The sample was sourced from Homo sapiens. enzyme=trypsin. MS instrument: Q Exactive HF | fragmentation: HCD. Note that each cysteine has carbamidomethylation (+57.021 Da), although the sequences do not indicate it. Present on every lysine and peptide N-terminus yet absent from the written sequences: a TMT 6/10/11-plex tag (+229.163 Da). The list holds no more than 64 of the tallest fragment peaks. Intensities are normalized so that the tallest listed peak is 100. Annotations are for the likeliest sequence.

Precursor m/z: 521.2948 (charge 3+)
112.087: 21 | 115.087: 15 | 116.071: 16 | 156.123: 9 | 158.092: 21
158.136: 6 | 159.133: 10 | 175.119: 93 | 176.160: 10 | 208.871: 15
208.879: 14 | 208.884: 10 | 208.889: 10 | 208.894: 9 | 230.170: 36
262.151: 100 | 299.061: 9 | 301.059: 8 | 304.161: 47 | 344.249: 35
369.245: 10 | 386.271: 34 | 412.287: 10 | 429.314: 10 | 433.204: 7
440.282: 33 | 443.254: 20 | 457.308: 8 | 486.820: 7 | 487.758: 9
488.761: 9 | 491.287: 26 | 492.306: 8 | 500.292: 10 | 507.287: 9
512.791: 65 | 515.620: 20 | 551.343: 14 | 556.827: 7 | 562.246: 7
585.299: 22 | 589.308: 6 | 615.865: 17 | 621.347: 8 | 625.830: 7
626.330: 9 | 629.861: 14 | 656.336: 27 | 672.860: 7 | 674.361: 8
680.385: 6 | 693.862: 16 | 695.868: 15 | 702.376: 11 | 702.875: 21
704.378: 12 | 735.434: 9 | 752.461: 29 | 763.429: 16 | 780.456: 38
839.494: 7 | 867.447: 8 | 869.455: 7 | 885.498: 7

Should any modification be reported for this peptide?
Modifications to report: none.

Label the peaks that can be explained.
y1: 175.119
y2: 304.161
y3: 433.204
y4: 562.246
b1: 386.271
b6^2+: 629.861
y1-NH3: 158.092
b4-NH3^2+: 492.306
b5-NH3^2+: 556.827
b6-NH3^2+: 621.347
parent-NH3^3+: 515.620
imm R-NH3: 112.087
whole tag: 230.170

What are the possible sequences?
RKQEEEER [fairly high, 90%]; QKREEEER [very low, 5%]

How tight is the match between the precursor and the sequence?
The mass error is 0.0 ppm, as the calculated m/z is 521.2948.

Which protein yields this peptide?
Unconventional myosin-VI (MYO6, Q9UM54), residues 964 to 971.

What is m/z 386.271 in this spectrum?
The ion b1 gives the peak at m/z 386.271; it corresponds to the first residue (R), charge 1+.